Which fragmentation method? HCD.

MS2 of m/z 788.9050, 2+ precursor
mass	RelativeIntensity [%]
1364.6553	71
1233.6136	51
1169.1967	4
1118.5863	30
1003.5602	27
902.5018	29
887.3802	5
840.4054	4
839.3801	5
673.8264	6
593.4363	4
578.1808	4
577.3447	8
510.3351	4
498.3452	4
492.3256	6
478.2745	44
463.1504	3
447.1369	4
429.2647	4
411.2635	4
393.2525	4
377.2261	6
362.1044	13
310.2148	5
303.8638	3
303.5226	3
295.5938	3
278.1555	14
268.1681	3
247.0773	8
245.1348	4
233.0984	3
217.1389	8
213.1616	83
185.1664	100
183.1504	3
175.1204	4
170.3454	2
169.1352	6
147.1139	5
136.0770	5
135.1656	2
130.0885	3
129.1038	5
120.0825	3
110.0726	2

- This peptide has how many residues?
  Residue count: 14.

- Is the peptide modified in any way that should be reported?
  No, there is none to report.

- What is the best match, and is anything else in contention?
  {"VLMDDTDPLVTVMK": "almost certain, 99%"}

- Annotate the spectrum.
  a2 185.1664
b2 213.1616
y12 1364.6553
y11 1233.6136
y4 478.2745
y10 1118.5863
y8 902.5018
y9 1003.5602
y2 278.1555
int MDD 362.1044
int LM-28 217.1389
y5 577.3447
int MD 247.0773
y12-18^2+ 673.8264
y3 377.2261
b8 887.3802
y1-18 129.1038
y1 147.1139
int PLV 310.2148
int PLVT 411.2635
int DDTD 447.1369
int LM 245.1348
int PLVTV 510.3351
int MDDT 463.1504
y1-17 130.0885

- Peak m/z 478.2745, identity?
  For m/z 478.2745, the assignment is y4: the last 4 residues (TVMK), charge 1+.

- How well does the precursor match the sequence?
  By calculation the m/z is 788.9017, which means an error of +4.2 ppm.

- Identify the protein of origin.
  26S proteasome regulatory subunit 4 (PSMC1, P62191), residues 162 to 175.